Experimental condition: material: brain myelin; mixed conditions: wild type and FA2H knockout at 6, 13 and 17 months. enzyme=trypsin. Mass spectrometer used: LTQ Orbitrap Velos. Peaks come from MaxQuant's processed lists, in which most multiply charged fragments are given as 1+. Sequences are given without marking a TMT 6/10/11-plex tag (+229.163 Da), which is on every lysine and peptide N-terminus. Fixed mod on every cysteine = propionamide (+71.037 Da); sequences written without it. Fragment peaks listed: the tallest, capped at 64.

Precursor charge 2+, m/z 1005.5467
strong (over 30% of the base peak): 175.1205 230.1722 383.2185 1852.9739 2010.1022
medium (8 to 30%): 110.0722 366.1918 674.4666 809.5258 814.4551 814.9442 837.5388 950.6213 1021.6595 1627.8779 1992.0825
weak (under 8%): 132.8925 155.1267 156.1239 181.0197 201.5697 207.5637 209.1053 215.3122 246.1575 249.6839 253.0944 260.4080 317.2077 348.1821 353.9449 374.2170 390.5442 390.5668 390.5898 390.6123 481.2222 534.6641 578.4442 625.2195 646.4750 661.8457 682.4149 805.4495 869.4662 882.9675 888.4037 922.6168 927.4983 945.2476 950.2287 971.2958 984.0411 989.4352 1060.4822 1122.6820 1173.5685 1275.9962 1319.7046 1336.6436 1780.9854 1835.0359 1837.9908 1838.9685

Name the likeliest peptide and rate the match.
  SKYLATASTMDHAR, 0.99

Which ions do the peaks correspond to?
{"imm H": 110.0722, "y1+": 175.1205, "internal HA": 209.1053, "cleaved tag": 230.1722, "y2+": 246.1575, "internal DH": 253.0944, "b1+": 317.2077, "y3-NH3+": 366.1918, "y3+": 383.2185, "y4-NH3+": 481.2222, "a2+": 646.4750, "b2+": 674.4666, "b9-H2O++": 682.4149, "b11-H2O++": 805.4495, "a3+": 809.5258, "b11++": 814.4551, "b3+": 837.5388, "b12++": 882.9675, "y8+": 888.4037, "a4+": 922.6168, "b4+": 950.6213, "y9+": 989.4352, "b5+": 1021.6595, "y10+": 1060.4822, "b6+": 1122.6820, "y11+": 1173.5685, "y12+": 1336.6436, "b11+": 1627.8779, "p+": 2010.1022}

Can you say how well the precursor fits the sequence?
The expected m/z is 1005.5458, making the error +0.9 ppm.

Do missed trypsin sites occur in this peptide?
The number of missed sites is 1: after K2.

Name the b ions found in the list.
b1, b2, b3, b4, b5, b6, b11 and b12.